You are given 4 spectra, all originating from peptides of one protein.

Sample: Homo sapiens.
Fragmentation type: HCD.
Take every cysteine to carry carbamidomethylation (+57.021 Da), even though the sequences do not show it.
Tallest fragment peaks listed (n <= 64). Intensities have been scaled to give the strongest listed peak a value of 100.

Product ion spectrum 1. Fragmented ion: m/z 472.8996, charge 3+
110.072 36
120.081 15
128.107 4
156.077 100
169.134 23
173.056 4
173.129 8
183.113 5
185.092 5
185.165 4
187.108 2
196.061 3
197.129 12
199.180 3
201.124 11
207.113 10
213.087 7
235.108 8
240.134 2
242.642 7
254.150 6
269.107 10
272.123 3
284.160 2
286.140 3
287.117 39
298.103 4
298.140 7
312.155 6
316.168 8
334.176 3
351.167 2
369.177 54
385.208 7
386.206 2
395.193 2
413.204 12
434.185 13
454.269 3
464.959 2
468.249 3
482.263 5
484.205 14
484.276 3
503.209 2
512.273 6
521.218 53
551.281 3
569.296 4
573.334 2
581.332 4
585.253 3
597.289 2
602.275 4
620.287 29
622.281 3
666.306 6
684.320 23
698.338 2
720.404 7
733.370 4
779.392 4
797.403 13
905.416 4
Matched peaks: 110.07 [Imm-H] | 120.08 [Imm-F] | 156.08 [y1+] | 169.13 [int PV-CO] | 173.06 [int GD] | 173.13 [a2+] | 183.11 [b2-H2O+] | 185.09 [int DP-CO] | 187.11 [int VS] | 197.13 [int PV] | 201.12 [b2+] | 207.11 [int SF-CO] | 213.09 [int DP] | 235.11 [int SF] | 254.15 [int PVG] | 269.11 [y2-H2O+] | 272.12 [int VGD] | 286.14 [int GDI] | 287.12 [y2+] | 298.14 [b3-H2O+] | 312.16 [int DPV] | 316.17 [int VSF-H2O] | 334.18 [int VSF] | 369.18 [int DPVG] | 385.21 [a4+] | 395.19 [b4-H2O+] | 413.20 [b4+] | 434.19 [y3+] | 482.26 [int PVGDI] | 484.28 [a5+] | 503.21 [y4-H2O+] | 512.27 [b5+] | 521.22 [y4+] | 569.30 [b6+] | 581.33 [int PVGDIV] | 602.28 [y5-H2O+] | 620.29 [y5+] | 666.31 [b7-H2O+] | 684.32 [b7+] | 733.37 [y6+] | 779.39 [b8-H2O+] | 797.40 [b8+] | 905.42 [y8+]
Likeliest peptide: VTDPVGDIVSFMH (99%)

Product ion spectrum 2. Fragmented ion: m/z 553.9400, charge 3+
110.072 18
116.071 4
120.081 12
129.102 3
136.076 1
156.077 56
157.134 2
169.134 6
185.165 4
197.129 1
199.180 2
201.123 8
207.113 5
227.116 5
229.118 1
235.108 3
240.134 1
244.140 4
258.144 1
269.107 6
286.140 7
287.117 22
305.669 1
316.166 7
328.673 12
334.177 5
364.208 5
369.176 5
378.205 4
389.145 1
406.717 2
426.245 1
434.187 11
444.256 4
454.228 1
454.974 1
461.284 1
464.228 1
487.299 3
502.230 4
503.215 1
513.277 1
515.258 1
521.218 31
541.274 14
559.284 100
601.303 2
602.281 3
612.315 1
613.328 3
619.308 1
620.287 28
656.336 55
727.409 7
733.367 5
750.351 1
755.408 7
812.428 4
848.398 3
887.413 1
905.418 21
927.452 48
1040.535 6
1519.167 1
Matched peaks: 110.07 [Imm-H] | 120.08 [Imm-F] | 156.08 [y1+] | 169.13 [int PV-CO] | 197.13 [int PV] | 201.12 [int VT] | 207.11 [int SF-CO] | 227.12 [b2-NH3+] | 229.12 [int DI] | 235.11 [int SF] | 244.14 [b2+] | 269.11 [y2-H2O+] | 286.14 [int GDI] | 287.12 [y2+] | 316.17 [int VSF-H2O] | 328.67 [b6++] | 334.18 [int VSF] | 369.18 [int DPVG] | 378.21 [b7++] | 406.72 [b8++] | 426.25 [b4-H2O+] | 434.19 [y3+] | 444.26 [b4+] | 464.23 [b9++] | 521.22 [y4+] | 541.27 [b5-H2O+] | 559.28 [b5+] | 602.28 [y5-H2O+] | 620.29 [y5+] | 656.34 [b6+] | 727.41 [a7+] | 733.37 [y6+] | 755.41 [b7+] | 812.43 [b8+] | 848.40 [y7+] | 887.41 [y8-H2O+] | 905.42 [y8+] | 927.45 [b9+] | 1040.54 [b10+]
Likeliest peptide: SRVTDPVGDIVSFMH (90%)

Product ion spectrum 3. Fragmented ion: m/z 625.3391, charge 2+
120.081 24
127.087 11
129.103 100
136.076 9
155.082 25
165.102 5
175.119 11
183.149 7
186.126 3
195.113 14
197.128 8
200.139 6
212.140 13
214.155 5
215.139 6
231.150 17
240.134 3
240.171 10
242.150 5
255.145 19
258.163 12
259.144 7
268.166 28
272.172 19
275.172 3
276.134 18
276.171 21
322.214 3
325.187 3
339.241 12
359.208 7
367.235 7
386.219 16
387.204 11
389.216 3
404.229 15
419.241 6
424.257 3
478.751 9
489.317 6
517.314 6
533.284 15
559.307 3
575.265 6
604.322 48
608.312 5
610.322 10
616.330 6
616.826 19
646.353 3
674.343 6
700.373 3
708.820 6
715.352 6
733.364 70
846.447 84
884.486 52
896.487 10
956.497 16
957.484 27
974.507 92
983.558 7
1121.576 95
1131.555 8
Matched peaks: 120.08 [Imm-F] | 175.12 [y1+] | 214.16 [int QI-CO] | 242.15 [int QI] | 255.15 [y2-NH3+] | 258.16 [b2-H2O+] | 259.14 [b2-NH3+] | 272.17 [y2+] | 276.13 [int FQ] | 276.17 [b2+] | 386.22 [b3-H2O+] | 387.20 [b3-NH3+] | 389.22 [int FQI] | 404.23 [b3+] | 419.24 [y3+] | 478.75 [y8-H2O++] | 489.32 [a4+] | 517.31 [b4+] | 533.28 [y4+] | 604.32 [y5+] | 616.33 [prec-H2O++] | 616.83 [prec-NH3++] | 646.35 [b5+] | 700.37 [b6-NH3+] | 715.35 [y6-H2O+] | 733.36 [y6+] | 846.45 [y7+] | 956.50 [y8-H2O+] | 957.48 [y8-NH3+] | 974.51 [y8+] | 1121.58 [y9+]
Likeliest peptide: KFQIEANFPR (99%)

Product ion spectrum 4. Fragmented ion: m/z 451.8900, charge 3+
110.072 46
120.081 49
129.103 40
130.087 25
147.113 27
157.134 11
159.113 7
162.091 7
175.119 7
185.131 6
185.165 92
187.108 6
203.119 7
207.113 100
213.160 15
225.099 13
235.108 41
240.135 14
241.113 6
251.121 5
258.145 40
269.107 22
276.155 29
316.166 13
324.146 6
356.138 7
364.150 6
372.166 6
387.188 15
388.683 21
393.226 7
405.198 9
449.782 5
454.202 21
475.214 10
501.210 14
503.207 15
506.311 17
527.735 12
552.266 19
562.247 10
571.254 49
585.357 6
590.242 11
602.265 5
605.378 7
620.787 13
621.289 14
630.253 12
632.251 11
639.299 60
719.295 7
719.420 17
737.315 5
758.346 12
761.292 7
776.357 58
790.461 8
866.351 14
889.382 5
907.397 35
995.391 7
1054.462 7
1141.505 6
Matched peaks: 110.07 [Imm-H] | 120.08 [Imm-F] | 129.10 [y1-H2O+] | 130.09 [y1-NH3+] | 147.11 [y1+] | 159.11 [int VS-CO] | 185.17 [a2+] | 187.11 [int VS] | 207.11 [int SF-CO] | 213.16 [b2+] | 225.10 [int HS] | 235.11 [int SF] | 241.11 [int MH-CO] | 258.15 [y2-H2O+] | 269.11 [int MH] | 276.16 [y2+] | 356.14 [int MHS] | 364.15 [int SFE] | 372.17 [int HSF] | 387.19 [y3-H2O+] | 388.68 [y6++] | 405.20 [y3+] | 454.20 [y7++] | 501.21 [int HSFE] | 503.21 [int SFMH] | 527.74 [y8++] | 552.27 [y4+] | 562.25 [y9-H2O++] | 571.25 [y9++] | 620.79 [y10++] | 621.29 [y5-H2O+] | 639.30 [y5+] | 758.35 [y6-H2O+] | 776.36 [y6+] | 889.38 [y7-H2O+] | 907.40 [y7+] | 1054.46 [y8+] | 1141.51 [y9+]
Likeliest peptide: IVSFMHSFEEK (99%)

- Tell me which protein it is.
  FAS-associated factor 2 (FAF2, Q96CS3).

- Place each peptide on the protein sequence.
  SRVTDPVGDIVSFMH (127-141), VTDPVGDIVSFMH (129-141), IVSFMHSFEEK (136-146), KFQIEANFPR (400-409).

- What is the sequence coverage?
  7% (30 of 445 residues).